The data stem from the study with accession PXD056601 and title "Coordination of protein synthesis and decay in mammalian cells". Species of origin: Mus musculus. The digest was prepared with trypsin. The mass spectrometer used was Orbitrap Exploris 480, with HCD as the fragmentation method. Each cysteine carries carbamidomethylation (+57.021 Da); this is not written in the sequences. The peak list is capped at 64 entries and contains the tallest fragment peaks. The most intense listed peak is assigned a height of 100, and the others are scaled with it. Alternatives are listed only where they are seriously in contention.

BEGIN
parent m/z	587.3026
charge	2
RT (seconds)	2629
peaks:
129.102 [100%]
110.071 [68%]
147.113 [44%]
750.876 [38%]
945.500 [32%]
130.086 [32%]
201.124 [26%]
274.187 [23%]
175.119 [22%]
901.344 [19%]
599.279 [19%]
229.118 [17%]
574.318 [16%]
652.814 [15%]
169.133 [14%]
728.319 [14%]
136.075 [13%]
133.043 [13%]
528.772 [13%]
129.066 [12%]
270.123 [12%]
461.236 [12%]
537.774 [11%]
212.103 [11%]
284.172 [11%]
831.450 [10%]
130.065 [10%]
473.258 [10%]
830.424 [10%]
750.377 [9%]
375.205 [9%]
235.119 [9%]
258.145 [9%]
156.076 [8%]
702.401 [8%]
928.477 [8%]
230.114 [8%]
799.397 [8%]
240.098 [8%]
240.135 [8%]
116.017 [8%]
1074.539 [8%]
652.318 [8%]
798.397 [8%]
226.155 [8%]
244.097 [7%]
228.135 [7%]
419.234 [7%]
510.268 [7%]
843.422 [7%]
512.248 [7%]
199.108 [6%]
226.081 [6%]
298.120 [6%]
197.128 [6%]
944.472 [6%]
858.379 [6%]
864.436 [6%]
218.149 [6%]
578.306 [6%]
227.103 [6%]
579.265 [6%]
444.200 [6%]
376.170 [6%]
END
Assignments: 147.113 = y1 +K | 461.236 = y4 +NAE | 574.318 = y5 +I | 831.450 = y7 +EK | 945.500 = y8 +N | 473.258 = y8++ | 1074.539 = y9 +E | 537.774 = y9++ | 229.118 = b2 +VE | 129.102 = y1-H2O | 130.086 = y1-NH3 | 258.145 = y2-H2O | 928.477 = y8-NH3 | 528.772 = y9-H2O++ | 201.124 = a2 | 578.306 = precursor-H2O++
Rank 1: VENEKINAEK, 90%
Elemental formula: C49H84N14O19; Error: -11.1 ppm; Share of listed intensity explained: 39%; Bonds covered: 6 of 9; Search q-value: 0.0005; Protein: Protein dpy-30 homolog (Dpy30, Q99LT0); Taxon: Mus musculus; Residues the ladder does not order: E4-K5, N7-E9